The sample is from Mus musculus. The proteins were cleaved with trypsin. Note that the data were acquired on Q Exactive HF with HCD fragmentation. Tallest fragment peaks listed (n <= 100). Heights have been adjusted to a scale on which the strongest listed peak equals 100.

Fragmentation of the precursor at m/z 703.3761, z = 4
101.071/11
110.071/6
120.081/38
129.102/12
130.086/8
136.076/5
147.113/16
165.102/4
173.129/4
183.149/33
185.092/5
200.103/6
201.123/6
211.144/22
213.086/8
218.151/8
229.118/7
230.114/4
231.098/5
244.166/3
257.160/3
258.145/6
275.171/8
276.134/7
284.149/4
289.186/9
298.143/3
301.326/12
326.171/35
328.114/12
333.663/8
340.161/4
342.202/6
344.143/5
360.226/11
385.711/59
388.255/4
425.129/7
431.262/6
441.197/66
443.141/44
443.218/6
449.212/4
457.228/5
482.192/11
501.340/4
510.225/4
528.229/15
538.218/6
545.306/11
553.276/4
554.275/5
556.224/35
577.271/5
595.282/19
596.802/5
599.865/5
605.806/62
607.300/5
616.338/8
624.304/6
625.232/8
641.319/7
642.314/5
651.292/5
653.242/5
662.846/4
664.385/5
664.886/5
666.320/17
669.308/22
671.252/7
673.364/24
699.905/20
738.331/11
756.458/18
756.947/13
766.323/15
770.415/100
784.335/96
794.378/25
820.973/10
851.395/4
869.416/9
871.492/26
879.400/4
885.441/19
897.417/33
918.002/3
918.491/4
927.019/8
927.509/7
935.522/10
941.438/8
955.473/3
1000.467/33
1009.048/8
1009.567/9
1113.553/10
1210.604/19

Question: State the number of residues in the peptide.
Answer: A total of 24 residues.

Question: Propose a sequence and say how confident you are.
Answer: HSQEIAQFQTELAEARTQLQLLQK
Probability correct: 0.99
Runners-up: none

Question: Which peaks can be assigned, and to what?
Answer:
101.071  immonium Q
110.071  immonium H
120.081  immonium F
129.102  y1-H2O
130.086  y1-NH3
147.113  y1
257.160  y2-H2O
258.145  y2-NH3
275.171  y2
298.143  b5++
333.663  b6++
388.255  y3
501.340  y4
577.271  b5-H2O
595.282  b5
599.865  y10++
664.385  y11++
664.886  y11++ isotope
666.320  b6
699.905  y12++
794.378  b7
820.973  y14++
871.492  y15++
935.522  y16++
941.438  b8
1009.048  y17++

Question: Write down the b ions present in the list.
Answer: b5, b6, b7 and b8.